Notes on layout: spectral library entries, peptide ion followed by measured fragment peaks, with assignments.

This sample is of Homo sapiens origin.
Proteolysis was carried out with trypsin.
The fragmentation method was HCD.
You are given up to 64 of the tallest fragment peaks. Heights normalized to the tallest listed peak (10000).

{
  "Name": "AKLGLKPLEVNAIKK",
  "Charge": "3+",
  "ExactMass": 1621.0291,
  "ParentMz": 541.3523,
  "m_z": [120.081,129.102,130.086,147.112,155.117,169.133,183.112,183.149,185.128,186.124,197.128,200.139,212.139,228.170,230.149,242.186,256.165,258.144,270.180,275.207,276.155,295.212,301.186,305.699,308.196,311.207,313.223,329.217,398.275,412.290,414.270,426.270,437.238,455.247,470.272,481.815,486.292,490.809,499.323,506.313,513.313,517.670,532.327,532.826,556.344,565.333,570.359,573.371,582.360,583.344,610.391,655.412,672.437,696.427,706.412,711.954,753.448,801.481,852.516,914.565,935.553,1011.617,1035.618,1148.702],
  "intensity": [183,10000,380,667,136,157,140,219,177,142,149,791,495,131,2174,288,374,131,309,332,154,232,876,260,155,322,293,1062,158,122,193,288,192,199,172,143,191,417,425,232,908,302,124,125,197,251,255,240,125,3342,449,565,223,302,192,1853,2339,224,3535,121,149,1299,151,125],
  "ion": ["","y1-H2O","y1-NH3","y1","","","b2-NH3","","","","","b2","","","","","","","","y2","","b3-H2O","","","","","b3","","","","","","","","","","","","","y9++","","y14+++","","","y5-NH3","","y10++","y5","b11++","","","y12++","y6","","","y13++","","y7","","y8","","y9","",""]
}
Est. probability: 0.99